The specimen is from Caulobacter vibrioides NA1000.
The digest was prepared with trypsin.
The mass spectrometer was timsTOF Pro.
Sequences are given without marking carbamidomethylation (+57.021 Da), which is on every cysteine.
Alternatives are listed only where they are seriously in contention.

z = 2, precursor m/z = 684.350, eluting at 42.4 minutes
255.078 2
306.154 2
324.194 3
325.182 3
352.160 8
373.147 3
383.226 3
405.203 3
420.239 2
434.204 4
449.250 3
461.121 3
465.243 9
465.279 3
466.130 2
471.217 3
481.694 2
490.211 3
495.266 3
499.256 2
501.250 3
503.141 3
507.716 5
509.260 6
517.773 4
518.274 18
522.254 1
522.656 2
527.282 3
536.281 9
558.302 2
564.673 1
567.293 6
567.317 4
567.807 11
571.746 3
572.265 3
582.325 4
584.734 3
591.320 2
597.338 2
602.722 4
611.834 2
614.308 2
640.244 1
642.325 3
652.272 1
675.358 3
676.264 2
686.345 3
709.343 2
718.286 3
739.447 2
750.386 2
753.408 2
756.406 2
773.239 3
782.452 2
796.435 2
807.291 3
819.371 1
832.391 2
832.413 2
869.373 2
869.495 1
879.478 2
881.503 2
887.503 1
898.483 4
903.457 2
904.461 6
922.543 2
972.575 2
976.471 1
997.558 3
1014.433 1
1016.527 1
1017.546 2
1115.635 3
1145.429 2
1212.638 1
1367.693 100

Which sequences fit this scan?
HDVIAFLTHVSE
Estimated confidence: secure
Runners-up: none close

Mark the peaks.
1367.69: precursor, 518.27: b5-H2O, 536.28: b5, 465.24: b4, 352.16: b3, 517.77: b9^2, 567.32: b10^2, 675.36: precursor-H2O^2, 449.25: b8^2, 572.27: y5, 471.22: y4, 903.46: y8, 796.44: b7, 832.41: y7, 879.48: b8-H2O, 558.30: y10^2, 1016.53: y9, 1212.64: y11-H2O

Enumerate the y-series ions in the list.
y4, y5, y7, y8, y9 and y10.

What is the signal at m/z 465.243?
The peak at m/z 465.243 is assigned to b4, which represents the first 4 residues (HDVI), charge 1+.